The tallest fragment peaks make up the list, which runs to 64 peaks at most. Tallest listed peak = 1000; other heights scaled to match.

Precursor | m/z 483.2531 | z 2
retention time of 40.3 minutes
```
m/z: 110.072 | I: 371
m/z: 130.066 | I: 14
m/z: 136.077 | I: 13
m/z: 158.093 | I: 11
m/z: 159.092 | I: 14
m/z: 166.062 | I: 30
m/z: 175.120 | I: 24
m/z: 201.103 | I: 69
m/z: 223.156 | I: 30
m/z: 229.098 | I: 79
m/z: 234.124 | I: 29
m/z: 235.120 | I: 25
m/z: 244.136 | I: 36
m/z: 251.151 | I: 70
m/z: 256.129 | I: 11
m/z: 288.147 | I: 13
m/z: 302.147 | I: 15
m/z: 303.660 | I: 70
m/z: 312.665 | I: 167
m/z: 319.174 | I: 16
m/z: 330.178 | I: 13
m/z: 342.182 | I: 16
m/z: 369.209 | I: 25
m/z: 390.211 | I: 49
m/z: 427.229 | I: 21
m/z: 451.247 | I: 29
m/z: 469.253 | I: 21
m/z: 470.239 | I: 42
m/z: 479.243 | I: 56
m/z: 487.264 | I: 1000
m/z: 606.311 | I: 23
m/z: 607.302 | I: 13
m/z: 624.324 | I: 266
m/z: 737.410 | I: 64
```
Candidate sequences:
  (ac)-WIHPASGR | confident, 99%
Modifications: acetylation on the N-terminus
Theoretical neutral mass: 964.4879 Da
Protein match: GTP:AMP phosphotransferase AK3, mitochondrial (AK3, Q9UIJ7)
Precursor neutral mass: 964.492 Da
Assignments: y1 175.12, y3 319.17, y4 390.21, y5 487.26, y5^2 244.14, y6 624.32, y6^2 312.67, y7 737.41, y7^2 369.21, b1 229.10, b2 342.18, b3 479.24, y1-NH3 158.09, y3-NH3 302.15, y5-H2O 469.25, y5-NH3 470.24, y6-H2O 606.31, y6-NH3 607.30, y6-H2O^2 303.66, a1 201.10, a3 451.25, int(IH-CO) 223.16, int(HP) 235.12, int(IH) 251.15, int(PAS) 256.13, immonium H 110.07, immonium W 159.09

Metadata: Source species: Homo sapiens. Enzyme used for proteolysis: trypsin. Fragmentation was carried out by HCD.